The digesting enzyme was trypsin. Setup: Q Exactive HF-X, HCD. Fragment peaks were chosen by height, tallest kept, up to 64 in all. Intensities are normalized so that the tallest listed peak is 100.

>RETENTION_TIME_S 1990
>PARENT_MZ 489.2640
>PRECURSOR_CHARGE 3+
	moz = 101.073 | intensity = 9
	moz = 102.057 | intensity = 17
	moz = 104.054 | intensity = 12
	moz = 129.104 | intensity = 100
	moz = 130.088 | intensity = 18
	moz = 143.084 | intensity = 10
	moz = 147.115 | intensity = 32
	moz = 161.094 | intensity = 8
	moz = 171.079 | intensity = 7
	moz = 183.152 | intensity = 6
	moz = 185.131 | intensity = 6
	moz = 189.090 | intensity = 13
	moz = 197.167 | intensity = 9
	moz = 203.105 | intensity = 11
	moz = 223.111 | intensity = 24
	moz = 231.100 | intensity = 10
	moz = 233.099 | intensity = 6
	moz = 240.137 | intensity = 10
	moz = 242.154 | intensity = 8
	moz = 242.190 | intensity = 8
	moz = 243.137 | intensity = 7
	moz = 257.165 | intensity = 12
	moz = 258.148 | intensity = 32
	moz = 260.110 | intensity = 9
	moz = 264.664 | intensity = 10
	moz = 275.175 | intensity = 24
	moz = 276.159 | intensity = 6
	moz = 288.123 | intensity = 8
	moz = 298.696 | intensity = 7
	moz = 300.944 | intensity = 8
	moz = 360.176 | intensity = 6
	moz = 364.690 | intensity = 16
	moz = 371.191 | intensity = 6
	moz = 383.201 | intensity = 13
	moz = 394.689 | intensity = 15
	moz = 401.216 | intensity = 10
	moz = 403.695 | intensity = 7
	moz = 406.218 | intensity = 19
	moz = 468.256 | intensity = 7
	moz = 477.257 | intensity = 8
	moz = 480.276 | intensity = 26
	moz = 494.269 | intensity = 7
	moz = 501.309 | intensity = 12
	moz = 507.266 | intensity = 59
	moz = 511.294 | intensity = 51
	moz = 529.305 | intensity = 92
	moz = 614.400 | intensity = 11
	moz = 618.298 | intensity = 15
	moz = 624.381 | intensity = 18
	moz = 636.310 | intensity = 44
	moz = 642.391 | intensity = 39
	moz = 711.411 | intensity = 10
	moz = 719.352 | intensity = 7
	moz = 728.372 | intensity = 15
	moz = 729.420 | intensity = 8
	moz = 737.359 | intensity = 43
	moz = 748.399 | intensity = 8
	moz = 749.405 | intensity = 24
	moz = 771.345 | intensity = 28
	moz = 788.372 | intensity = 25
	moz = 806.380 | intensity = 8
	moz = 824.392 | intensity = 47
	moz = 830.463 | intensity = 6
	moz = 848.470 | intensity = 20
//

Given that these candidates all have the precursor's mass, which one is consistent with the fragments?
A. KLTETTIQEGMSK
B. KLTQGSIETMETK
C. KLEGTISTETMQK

Answer: C (KLEGTISTETMQK). Matched b and y ions stand at 2 for A, 3 for B and 11 for C.

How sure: 99%
Fragment annotation: 129.104 is y1-H2O | 529.305 is b5 | 507.266 is y4 | 511.294 is b5-H2O | 824.392 is y7 | 636.310 is y5 | 737.359 is y6 | 642.391 is b6 | 147.115 is y1 | 258.148 is y2-NH3 | 275.175 is y2 | 406.218 is y3 | 130.088 is y1-NH3 | 624.381 is b6-H2O | 102.057 is immonium E | 618.298 is y5-H2O | 189.090 is internal ST | 257.165 is y2-H2O | 501.309 is a5 | 104.054 is immonium M | 203.105 is internal TE-CO | 711.411 is b7-H2O | 231.100 is internal TE | 101.073 is immonium Q | 260.110 is internal MQ | 288.123 is internal EGT | 806.380 is y7-H2O | 161.094 is internal ST-CO | 242.190 is b2 | 729.420 is b7 | 171.079 is internal ST-H2O | 719.352 is y6-H2O | 243.137 is internal LE | 403.695 is y7-H2O++ | 233.099 is internal TM | 360.176 is y6-H2O++